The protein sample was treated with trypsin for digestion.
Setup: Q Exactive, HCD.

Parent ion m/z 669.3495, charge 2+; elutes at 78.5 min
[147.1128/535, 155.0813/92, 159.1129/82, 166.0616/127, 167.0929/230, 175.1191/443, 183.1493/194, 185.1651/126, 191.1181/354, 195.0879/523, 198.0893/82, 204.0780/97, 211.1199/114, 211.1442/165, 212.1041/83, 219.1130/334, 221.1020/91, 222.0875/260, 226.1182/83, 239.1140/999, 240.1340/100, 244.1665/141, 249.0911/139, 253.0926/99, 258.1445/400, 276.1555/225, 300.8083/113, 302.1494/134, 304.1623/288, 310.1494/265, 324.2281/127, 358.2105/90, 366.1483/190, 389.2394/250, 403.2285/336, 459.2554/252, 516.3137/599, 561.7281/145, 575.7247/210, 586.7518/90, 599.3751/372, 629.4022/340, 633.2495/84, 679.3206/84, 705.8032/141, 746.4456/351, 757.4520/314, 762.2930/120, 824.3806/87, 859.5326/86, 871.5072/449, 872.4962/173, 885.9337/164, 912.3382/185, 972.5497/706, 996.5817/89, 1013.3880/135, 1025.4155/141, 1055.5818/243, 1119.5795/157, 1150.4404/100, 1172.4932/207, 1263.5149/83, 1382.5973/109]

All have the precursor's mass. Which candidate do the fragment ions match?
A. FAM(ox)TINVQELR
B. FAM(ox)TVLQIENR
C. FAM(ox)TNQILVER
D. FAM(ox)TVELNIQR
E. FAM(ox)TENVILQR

C - FAM(ox)TNQILVER.

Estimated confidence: 0.99
Peak annotations: 175.12 = y1; 191.12 = a2; 219.11 = b2; 302.15 = b3-CH4SO; 304.16 = y2; 366.15 = b3; 403.23 = y3; 516.31 = y4; 629.40 = y5; 757.45 = y6; 871.51 = y7; 972.55 = y8; 1055.58 = y9-CH4SO; 1119.58 = y9